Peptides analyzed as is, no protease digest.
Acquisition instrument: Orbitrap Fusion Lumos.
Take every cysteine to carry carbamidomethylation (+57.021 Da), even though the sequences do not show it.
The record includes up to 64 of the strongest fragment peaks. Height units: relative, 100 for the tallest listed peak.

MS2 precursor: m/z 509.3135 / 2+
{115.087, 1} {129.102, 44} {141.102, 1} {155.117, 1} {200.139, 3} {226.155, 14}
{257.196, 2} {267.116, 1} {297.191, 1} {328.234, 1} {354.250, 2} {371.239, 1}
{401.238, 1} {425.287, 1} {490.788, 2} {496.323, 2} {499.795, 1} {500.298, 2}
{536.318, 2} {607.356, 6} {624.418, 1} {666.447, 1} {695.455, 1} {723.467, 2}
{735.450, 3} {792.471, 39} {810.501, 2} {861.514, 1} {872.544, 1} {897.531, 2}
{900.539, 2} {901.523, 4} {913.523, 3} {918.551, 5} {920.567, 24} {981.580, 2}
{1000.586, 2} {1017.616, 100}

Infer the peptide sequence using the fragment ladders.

The 2+ precursor ion, m/z 509.3135, has neutral mass 1016.612 Da.

y fragments, read from the C-terminus, starting with one water and one proton (19.018):
y? 536.318: +517.300 = an unread stretch
y? 607.356: +71.038 = A
y? 735.450: +128.094 = K
y? 792.471: +57.021 = G
y? 920.567: +128.096 = K
Taking the last y ion from MH+ leaves 97.05 = P

Take a proton (1.007) as the start and read the b series from the N-terminus:
b2 226.155: +225.148 = a gap that could be K + P
b? 900.539: +674.384 = an unread stretch
Going from the last b ion to the whole peptide (MH+ minus water): 99.07 = V

Joining the ladders at b 900.539 and y 536.318: 418.23 = an unread stretch

Combined: PKGKA[418.23 Da]V. These steps give only the mass of each gap.

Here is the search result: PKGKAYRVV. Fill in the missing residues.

418.23 Da is YRV, whose residues add up to 418.233.
The peptide's calculated mass is 1016.613 Da.

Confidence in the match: firm, 99%
Labelled peaks:
  536.318 y4
  607.356 y5
  735.450 y6
  792.471 y7
  920.567 y8
  226.155 b2
  401.238 b7++
  900.539 b8
  872.544 a8
  1017.616 precursor